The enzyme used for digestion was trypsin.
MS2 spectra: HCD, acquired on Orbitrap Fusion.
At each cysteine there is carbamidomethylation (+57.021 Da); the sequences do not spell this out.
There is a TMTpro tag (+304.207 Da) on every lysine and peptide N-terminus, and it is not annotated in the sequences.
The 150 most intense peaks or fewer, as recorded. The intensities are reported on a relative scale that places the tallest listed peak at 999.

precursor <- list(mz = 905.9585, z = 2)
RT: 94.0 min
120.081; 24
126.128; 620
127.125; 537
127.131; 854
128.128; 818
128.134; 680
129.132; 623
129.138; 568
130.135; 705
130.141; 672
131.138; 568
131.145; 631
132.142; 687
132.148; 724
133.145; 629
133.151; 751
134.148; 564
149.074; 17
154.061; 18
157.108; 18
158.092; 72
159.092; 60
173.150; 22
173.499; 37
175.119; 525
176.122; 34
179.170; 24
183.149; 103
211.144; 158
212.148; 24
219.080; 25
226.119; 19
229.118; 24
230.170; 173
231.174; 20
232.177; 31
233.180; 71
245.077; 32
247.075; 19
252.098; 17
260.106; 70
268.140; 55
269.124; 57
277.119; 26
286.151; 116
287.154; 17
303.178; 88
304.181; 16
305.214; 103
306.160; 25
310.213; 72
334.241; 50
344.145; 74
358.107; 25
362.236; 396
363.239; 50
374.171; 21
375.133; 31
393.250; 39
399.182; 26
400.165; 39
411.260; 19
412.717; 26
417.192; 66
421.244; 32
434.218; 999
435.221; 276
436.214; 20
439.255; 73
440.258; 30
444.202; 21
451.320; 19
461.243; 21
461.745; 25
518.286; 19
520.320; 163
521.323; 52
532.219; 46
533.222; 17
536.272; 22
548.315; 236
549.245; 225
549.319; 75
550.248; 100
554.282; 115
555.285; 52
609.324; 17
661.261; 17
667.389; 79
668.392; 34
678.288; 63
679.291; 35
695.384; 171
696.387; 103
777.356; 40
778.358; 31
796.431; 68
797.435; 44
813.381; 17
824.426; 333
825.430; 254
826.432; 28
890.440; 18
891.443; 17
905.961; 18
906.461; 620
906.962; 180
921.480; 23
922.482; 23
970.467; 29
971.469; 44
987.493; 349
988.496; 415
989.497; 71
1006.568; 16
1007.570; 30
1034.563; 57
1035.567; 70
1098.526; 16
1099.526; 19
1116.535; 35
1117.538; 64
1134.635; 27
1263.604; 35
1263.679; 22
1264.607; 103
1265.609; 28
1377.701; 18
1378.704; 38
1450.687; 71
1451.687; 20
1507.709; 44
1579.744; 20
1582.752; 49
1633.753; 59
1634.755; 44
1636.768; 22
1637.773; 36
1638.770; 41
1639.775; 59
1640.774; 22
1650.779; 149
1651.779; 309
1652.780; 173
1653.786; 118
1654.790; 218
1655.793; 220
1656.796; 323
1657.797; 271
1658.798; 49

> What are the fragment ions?
175.12  y1 +R
303.18  y2 +Q
434.22  y3 +M
549.25  y4 +D
678.29  y5 +E
777.36  y6 +V
890.44  y7 +L
987.49  y8 +P
1116.54  y9 +E
1263.60  y10 +F
362.24  b1 +G
548.32  b2 +W
695.38  b3 +F
824.43  b4 +E
921.48  b5 +P
1034.56  b6 +L
1377.70  b9 +VED
157.11  y1-H2O
158.09  y1-NH3
286.15  y2-NH3
417.19  y3-NH3
532.22  y4-NH3
661.26  y5-NH3
970.47  y8-NH3
1098.53  y9-H2O
334.24  a1
520.32  a2
667.39  a3
796.43  a4
1006.57  a6
905.96  prec(2+)
183.15  PL-CO internal
211.14  PL internal
219.08  DM-CO internal
229.12  VE internal
245.08  ED internal
247.08  DM internal
260.11  MQ internal
277.12  FE internal
310.21  PLV internal
344.15  VED internal
374.17  FEP internal
375.13  DMQ internal
439.26  EPLV internal
554.28  PLVED internal
120.08  imm F
159.09  imm W
305.21  tag ion
126.13  reporter
127.13  reporter
127.13  reporter
128.13  reporter
128.13  reporter
129.13  reporter
129.14  reporter
130.14  reporter
130.14  reporter
131.14  reporter
131.15  reporter
132.14  reporter
132.15  reporter
133.15  reporter
133.15  reporter
134.15  reporter
176.12  y1 13C
212.15  PL internal 13C
287.15  y2-NH3 13C
304.18  y2 13C
363.24  b1 13C
435.22  y3 13C
440.26  EPLV internal 13C
521.32  a2 13C
533.22  y4-NH3 13C
549.32  b2 13C
550.25  y4 13C
555.29  PLVED internal 13C
668.39  a3 13C
679.29  y5 13C
696.39  b3 13C
778.36  y6 13C
797.44  a4 13C
825.43  b4 13C
826.43  b4 13C2
891.44  y7 13C
922.48  b5 13C
988.50  y8 13C
989.50  y8 13C2
1035.57  b6 13C
1099.53  y9-H2O 13C

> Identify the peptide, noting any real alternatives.
GWFEPLVEDMQR
Certainty: 99%